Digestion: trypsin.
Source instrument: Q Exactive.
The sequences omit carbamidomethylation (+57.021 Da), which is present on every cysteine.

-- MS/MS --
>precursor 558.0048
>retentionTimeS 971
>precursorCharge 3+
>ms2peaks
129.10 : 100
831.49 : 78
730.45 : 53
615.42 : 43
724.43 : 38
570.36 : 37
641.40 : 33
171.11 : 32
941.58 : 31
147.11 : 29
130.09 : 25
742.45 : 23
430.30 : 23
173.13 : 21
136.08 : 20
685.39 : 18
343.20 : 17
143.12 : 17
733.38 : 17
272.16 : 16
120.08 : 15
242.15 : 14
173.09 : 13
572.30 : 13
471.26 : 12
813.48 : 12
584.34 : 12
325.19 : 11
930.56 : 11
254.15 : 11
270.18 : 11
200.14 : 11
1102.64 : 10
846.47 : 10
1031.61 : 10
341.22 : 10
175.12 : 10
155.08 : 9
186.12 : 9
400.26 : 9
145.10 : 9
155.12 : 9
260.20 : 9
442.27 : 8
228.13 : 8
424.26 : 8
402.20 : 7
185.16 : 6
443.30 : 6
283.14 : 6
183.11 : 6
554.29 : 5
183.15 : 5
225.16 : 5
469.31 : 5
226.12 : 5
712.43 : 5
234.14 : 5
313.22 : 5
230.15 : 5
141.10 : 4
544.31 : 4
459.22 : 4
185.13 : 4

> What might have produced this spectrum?
KTAVAVATVTN(+0.98)GKGLIK (0.99)

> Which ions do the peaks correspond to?
  147.11 y1 +K
  260.20 y2 +I
  430.30 y4 +GL
  615.42 y6 +GK
  730.45 y7 +N(+0.98)
  831.49 y8 +T
  930.56 y9 +V
  1031.61 y10 +T
  1102.64 y11 +A
  230.15 b2 +KT
  400.26 b4 +AV
  570.36 b6 +AV
  641.40 b7 +A
  742.45 b8 +T
  129.10 y1-H2O
  130.09 y1-NH3
  813.48 y8-H2O
  724.43 b8-H2O
  143.12 internal-AV-CO
  145.10 internal-TA-CO
  155.08 internal-TA-H2O
  171.11 internal-AV
  173.09 internal-TA
  186.12 internal-GK
  242.15 internal-AVA
  254.15 internal-TAV-H2O
  270.18 internal-VAV
  272.16 internal-TAV
  341.22 internal-AVAV
  343.20 internal-TAVA
  402.20 internal-TN(+0.98)GK

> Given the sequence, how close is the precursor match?
Error in ppm: -0.3 (calculated m/z 558.0050).

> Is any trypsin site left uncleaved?
2 skipped, after K1 and K13.

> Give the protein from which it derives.
40S ribosomal protein S16, putative (PF3D7_0813900, Q8IAX5), residues 15 to 31.

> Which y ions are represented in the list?
y1, y2, y4, y6, y7, y8, y9, y10 and y11.